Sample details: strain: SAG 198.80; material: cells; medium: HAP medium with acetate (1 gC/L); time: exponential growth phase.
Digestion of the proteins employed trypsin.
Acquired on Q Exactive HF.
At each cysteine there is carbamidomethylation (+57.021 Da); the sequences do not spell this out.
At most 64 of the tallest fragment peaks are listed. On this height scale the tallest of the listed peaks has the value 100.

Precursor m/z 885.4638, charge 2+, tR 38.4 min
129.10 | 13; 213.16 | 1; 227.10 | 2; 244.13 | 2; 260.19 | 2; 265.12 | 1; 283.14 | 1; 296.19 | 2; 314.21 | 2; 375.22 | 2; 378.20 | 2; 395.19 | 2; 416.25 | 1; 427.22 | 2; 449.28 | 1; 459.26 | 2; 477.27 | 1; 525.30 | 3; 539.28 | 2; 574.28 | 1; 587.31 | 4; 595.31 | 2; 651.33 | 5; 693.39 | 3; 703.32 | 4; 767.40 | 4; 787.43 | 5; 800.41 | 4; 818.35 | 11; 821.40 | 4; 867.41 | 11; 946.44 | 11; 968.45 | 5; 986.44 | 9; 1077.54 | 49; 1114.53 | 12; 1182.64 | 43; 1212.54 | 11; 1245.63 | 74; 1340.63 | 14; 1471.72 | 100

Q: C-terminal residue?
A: The residue is leucine or isoleucine (L/I).

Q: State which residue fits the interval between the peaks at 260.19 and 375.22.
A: It works out to 115.03, which fits aspartate (D) (residue mass 115.03).

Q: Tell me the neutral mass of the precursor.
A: 1768.913 Da, obtained as 2 × (m/z − 1.00728).

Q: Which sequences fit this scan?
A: GLKPEPAPLSEFEDKL
Confidence: confident, 99%
Alternative assignments: none in contention

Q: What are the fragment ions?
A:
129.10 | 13 [unassigned]; 213.16 | 1 [unassigned]; 227.10 | 2 [internal PE]; 244.13 | 2 [internal DK]; 260.19 | 2 [y2]; 265.12 | 1 [unassigned]; 283.14 | 1 [unassigned]; 296.19 | 2 [unassigned]; 314.21 | 2 [unassigned]; 375.22 | 2 [y3]; 378.20 | 2 [unassigned]; 395.19 | 2 [internal PEPA]; 416.25 | 1 [unassigned]; 427.22 | 2 [internal PLSE]; 449.28 | 1 [unassigned]; 459.26 | 2 [unassigned]; 477.27 | 1 [unassigned]; 525.30 | 3 [b5]; 539.28 | 2 [y9++]; 574.28 | 1 [internal PLSEF]; 587.31 | 4 [unassigned]; 595.31 | 2 [internal PAPLSE]; 651.33 | 5 [y5]; 693.39 | 3 [b7]; 703.32 | 4 [internal PLSEFE]; 767.40 | 4 [unassigned]; 787.43 | 5 [unassigned]; 800.41 | 4 [y14++]; 818.35 | 11 [unassigned]; 821.40 | 4 [unassigned]; 867.41 | 11 [y7]; 946.44 | 11 [unassigned]; 968.45 | 5 [unassigned]; 986.44 | 9 [unassigned]; 1077.54 | 49 [y9]; 1114.53 | 12 [unassigned]; 1182.64 | 43 [unassigned]; 1212.54 | 11 [unassigned]; 1245.63 | 74 [y11]; 1340.63 | 14 [unassigned]; 1471.72 | 100 [y13]

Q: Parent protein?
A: Elongation factor Tu, chloroplastic (PPAR00522_LOCUS3207, A0A6U0UDS7, Polytomella parva), residues 830 to 845.

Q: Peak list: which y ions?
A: y2, y3, y5, y7, y9, y11, y13 and y14.

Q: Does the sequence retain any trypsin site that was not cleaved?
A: Total missed: 1 (after K15).